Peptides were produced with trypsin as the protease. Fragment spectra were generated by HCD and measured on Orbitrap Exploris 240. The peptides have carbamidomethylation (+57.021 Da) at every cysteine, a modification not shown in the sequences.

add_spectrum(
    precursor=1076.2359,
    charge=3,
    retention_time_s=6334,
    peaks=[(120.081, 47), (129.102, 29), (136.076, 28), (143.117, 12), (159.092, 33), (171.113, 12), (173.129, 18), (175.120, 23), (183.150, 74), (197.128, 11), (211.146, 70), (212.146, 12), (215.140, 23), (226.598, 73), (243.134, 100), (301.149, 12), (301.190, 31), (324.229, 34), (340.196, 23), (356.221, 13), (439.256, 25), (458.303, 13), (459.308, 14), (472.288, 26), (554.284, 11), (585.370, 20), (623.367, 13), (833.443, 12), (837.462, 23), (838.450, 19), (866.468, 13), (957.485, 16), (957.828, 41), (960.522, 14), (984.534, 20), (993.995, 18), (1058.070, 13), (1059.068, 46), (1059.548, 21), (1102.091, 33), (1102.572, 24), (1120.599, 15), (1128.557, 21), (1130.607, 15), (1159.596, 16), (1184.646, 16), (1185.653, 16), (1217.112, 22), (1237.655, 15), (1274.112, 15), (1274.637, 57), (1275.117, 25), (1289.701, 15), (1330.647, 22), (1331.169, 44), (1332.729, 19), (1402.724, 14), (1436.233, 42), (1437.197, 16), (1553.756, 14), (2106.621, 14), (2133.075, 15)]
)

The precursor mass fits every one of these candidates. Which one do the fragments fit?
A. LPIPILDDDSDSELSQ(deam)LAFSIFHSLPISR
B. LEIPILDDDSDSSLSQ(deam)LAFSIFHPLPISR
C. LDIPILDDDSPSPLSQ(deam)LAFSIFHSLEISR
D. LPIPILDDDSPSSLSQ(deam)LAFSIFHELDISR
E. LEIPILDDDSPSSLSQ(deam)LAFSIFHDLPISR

E, peptide LEIPILDDDSPSSLSQ(deam)LAFSIFHDLPISR.

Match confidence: fairly confident
Peak identities: {"b2": 243.134, "y23^2+": 1274.637, "immonium F": 120.081, "y24^2+": 1331.169, "y26^2+": 1436.233, "y26^3+": 957.828, "internal IPI": 324.229, "y20^2+": 1102.091, "y4": 472.288, "internal PILD": 439.256, "y1": 175.120, "a2": 215.140, "y7": 837.462, "y22^2+": 1217.112, "y8": 984.534, "y5": 585.370, "y21^2+": 1159.596, "y10 13C": 1185.653, "y10": 1184.646, "y15^2+": 866.468, "b3": 356.221, "internal PILDD": 554.284}